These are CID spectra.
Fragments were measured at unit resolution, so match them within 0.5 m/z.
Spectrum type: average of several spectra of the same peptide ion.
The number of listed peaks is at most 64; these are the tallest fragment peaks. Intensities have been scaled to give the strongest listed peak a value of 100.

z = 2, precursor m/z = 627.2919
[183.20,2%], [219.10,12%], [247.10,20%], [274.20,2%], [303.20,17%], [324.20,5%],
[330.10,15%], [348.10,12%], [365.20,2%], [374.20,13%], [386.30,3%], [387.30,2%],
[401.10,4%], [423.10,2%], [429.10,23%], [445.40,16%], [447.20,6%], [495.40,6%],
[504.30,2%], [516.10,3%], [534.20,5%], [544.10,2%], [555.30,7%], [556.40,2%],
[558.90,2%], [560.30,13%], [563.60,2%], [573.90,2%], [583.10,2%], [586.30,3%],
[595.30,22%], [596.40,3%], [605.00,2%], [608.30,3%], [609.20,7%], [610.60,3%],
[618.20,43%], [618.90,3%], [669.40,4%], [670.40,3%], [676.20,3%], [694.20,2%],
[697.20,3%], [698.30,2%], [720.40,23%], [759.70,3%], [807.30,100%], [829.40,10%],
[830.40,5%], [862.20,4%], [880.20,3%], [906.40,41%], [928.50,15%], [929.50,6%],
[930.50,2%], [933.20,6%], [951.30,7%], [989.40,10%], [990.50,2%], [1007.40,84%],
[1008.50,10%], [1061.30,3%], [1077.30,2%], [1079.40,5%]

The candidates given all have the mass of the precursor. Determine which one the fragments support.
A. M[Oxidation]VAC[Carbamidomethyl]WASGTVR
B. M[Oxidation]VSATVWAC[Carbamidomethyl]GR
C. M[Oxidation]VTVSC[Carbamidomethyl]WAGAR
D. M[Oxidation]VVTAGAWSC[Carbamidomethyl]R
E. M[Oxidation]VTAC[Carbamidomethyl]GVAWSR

Option: C; peptide: M[Oxidation]VTVSC[Carbamidomethyl]WAGAR. The b and y ion matches total 5 for A, 7 for B, 16 for C, 7 for D and 7 for E.

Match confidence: high
Annotated peaks:
  219.10 a2
  247.10 b2
  303.20 y3
  330.10 b3-H2O
  348.10 b3
  374.20 y4
  429.10 b4-H2O
  447.20 b4
  504.30 y9++
  534.20 b5
  560.30 y5
  618.20 prec-H2O++
  676.20 b6-H2O
  694.20 b6
  720.40 y6
  807.30 y7
  906.40 y8
  951.30 b8
  989.40 y9-H2O
  1007.40 y9
  1079.40 b10